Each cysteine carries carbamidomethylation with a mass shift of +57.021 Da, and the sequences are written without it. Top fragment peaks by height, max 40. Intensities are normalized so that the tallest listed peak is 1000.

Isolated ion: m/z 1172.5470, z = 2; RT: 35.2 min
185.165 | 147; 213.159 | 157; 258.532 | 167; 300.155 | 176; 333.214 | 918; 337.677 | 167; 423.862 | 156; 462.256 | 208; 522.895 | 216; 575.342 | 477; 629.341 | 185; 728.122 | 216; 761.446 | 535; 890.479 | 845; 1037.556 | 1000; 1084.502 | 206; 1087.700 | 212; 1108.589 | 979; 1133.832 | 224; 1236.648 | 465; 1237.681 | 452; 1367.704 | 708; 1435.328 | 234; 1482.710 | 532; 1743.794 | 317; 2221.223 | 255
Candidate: VLADMAM(ox)NDMQAFESVLESVK (confidence 80%); alternatively VLADM(ox)AMNDMQAFESVLESVK (confidence 15%)
The site of the modification is ambiguous.
From protein: Large ribosomal subunit protein bL20 (rplT, A0A0L0Q7E5)
Residues: 93-113
Protein's organism: Helicobacter pylori
Observed mass: 2343.079 Da
Peaks accounted for (first sequence): 185.165 a2 | 213.159 b2 | 300.155 LAD internal | 333.214 y3 | 462.256 y4 | 575.342 y5 | 761.446 y7 | 890.479 y8 | 1037.556 y9 | 1108.589 y10 | 1236.648 y11 | 1367.704 y12 | 1482.710 y13 | 1743.794 y15

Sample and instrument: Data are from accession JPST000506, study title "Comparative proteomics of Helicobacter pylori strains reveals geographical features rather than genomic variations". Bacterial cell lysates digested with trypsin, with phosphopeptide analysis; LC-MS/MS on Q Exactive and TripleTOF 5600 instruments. Sample conditions: organism: Helicobacter pylori. Peptides were generated by digestion with trypsin.